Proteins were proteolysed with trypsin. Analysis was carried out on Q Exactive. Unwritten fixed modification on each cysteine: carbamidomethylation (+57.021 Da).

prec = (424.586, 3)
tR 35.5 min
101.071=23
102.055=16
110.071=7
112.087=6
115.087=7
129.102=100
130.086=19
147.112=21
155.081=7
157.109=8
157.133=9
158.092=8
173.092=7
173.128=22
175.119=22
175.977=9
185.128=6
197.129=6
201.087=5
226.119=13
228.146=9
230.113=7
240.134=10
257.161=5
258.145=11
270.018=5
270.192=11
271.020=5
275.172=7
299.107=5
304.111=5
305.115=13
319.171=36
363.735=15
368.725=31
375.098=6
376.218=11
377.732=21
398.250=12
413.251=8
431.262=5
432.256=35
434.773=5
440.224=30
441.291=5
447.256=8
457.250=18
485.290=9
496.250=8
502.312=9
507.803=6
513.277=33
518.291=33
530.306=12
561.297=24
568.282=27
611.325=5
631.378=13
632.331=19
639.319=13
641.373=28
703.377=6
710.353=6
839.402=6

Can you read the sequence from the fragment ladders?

Taking the precursor at m/z 424.586 with its charge of 3+, we get a neutral mass of 1270.736 Da.

Beginning at water plus a proton (19.018), read the y ions from the C-terminus:
y1 147.112: +128.094 = K
y2 275.172: +128.060 = Q
y3 376.218: +101.046 = T
y4 447.256: +71.038 = A
y5 518.291: +71.035 = A
y6 631.378: +113.087 = L/I
Between the last y ion and the whole peptide (MH+): 640.37 = a stretch that the mass alone does not identify

Here is the b series, read from the N-terminus and starting from a proton (1.007):
b2 270.192: +269.185 = a gap, perhaps L/I + R
b3 398.250: +128.058 = Q
b4 513.277: +115.027 = D
b5 641.373: +128.096 = K

These singly charged ions give only part of the sequence: [269.185]QDKLAATQK. Leu and Ile weigh the same, so both are written L.

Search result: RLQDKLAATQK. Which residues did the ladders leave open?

RL weighs 269.185, for the gap of 269.185.
Total: 1270.736 Da calculated, 1270.736 Da from the precursor.

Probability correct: 99%
What each peak is: 101.071 is immonium Q; 112.087 is immonium R-NH3; 129.102 is y1-H2O+; 130.086 is y1-NH3+; 147.112 is y1+; 257.161 is y2-H2O+; 258.145 is y2-NH3+; 270.192 is b2+; 275.172 is y2+; 368.725 is b6-H2O++; 376.218 is y3+; 377.732 is b6++; 398.250 is b3+; 413.251 is b7++; 447.256 is y4+; 496.250 is b4-NH3+; 513.277 is b4+; 518.291 is y5+; 631.378 is y6+; 641.373 is b5+
Probable co-eluting peptide: RAPDQAAEIGSR, charge 3, m/z 424.22; its peaks: 175.119 is y1+; 228.146 is b2+; 319.171 is y3+; 432.256 is y4+; 440.224 is b4+; 561.297 is y5+; 568.282 is b5+; 632.331 is y6+; 639.319 is b6+; 703.377 is y7+; 710.353 is b7+; 839.402 is b8+